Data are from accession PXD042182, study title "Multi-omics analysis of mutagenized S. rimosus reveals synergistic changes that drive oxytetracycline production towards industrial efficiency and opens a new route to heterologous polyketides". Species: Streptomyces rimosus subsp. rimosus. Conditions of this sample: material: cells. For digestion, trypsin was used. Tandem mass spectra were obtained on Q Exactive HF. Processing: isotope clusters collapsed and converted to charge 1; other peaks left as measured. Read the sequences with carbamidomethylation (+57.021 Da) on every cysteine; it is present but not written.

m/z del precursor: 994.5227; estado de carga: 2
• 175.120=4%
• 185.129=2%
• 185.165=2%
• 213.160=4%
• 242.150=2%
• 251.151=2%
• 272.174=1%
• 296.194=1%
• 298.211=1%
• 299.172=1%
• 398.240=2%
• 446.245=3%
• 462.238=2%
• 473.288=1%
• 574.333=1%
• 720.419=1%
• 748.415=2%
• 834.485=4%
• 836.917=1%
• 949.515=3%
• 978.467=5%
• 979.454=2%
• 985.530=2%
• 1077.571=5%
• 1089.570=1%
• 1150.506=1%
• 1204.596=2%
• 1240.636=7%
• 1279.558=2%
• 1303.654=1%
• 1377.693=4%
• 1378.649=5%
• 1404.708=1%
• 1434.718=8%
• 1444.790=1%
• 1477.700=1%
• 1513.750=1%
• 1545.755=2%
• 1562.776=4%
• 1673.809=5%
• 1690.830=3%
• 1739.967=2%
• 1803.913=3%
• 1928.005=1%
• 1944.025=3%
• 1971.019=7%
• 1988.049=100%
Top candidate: ALIQQGHYQDFLTAGVAR (0.99)
Modified residues: none
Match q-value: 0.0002
Protein match: EPTC-inducible aldehyde dehydrogenase (thcA, A0ABY3YSX5)
Residues: 308-325
Organism: Streptomyces rimosus
Measured neutral mass: 1987.031 Da
Order not fixed by the main ion series: A1-L2, F11-L12, A14-A17
Interpreted peaks:
| m/z | ion |
|---|---|
| 175.120 | y1 |
| 185.129 | b2 |
| 298.211 | b3 |
| 299.172 | internal AGVA |
| 473.288 | y5 |
| 574.333 | y6 |
| 720.419 | a7 |
| 748.415 | b7 |
| 834.485 | y8 |
| 836.917 | y15-18(2+) |
| 949.515 | y9 |
| 1077.571 | y10 |
| 1240.636 | y11 |
| 1377.693 | y12 |
| 1434.718 | y13 |
| 1545.755 | y14-17 |
| 1562.776 | y14 |
| 1673.809 | y15-17 |
| 1690.830 | y15 |
| 1803.913 | y16 |
| 1988.049 | prec |